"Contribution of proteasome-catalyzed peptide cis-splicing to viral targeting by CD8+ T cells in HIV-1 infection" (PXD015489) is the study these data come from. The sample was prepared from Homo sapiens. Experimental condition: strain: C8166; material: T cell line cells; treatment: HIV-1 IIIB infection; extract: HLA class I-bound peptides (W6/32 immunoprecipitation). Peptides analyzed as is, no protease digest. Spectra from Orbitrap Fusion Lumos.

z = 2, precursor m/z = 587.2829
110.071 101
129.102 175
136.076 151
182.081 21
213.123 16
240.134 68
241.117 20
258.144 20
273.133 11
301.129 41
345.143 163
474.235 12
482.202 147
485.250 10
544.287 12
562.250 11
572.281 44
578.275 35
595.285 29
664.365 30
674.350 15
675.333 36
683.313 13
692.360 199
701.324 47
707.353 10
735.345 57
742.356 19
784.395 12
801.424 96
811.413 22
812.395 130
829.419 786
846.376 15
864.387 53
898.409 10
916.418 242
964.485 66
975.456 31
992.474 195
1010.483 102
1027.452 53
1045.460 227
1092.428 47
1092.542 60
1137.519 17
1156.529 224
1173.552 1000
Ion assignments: y1+ +Y 182.081, y2+ +Y 345.143, y3+ +H 482.202, y4+ +I 595.285, y5+ +F 742.356, y7+ +SS 916.418, y8+ +E 1045.460, b2+ +KE 258.144, b6+ 692.360, b7+ +H 829.419, b8+ +Y 992.474, y7-H2O+ 898.409, y8-H2O+ 1027.452, b2-H2O+ 240.134, b2-NH3+ 241.117, b5-NH3+ 562.250, b6-H2O+ 674.350, b6-NH3+ 675.333, b7-H2O+ 811.413, b7-NH3+ 812.395, b8-NH3+ 975.456, a6+ 664.365, a7+ 801.424, a8+ 964.485, precursor-H2O++ 578.275, precursor+ 1173.552, internal HY-CO 273.133, internal HY 301.129, internal SFIH 485.250, imm H 110.071, imm Y 136.076
Match: KESSFIHYY [confident]
Modifications: none | Formula: C56H76N12O16 | Precursor error: +0.9 ppm | Backbone bonds with an ion: 7 of 8 | Species: Homo sapiens